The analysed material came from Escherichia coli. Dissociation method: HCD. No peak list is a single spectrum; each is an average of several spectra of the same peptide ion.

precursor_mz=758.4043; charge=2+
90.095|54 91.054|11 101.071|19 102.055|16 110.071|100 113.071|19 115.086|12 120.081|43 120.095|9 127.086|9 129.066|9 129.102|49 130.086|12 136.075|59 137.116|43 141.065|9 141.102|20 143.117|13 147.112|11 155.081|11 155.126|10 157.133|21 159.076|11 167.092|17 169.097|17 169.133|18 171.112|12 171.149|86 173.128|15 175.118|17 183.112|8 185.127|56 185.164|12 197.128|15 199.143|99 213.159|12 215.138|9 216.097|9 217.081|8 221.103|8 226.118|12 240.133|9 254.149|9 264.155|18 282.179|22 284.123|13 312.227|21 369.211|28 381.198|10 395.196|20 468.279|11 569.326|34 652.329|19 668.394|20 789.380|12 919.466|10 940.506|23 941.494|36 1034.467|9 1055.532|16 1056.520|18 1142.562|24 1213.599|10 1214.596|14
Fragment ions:
- 199.143: b2
- 171.149: a2
- 312.227: b3
- 175.118: y1
Putative peptide: VVLASN[Deamidated]GSQ[Deamidated]VTVSPR
Chance of being right: 45%
Not ruled out: VVLASN[Deamidated]GSQVTVSPR[Deamidated] [10%]
The doubt is over which residue is modified.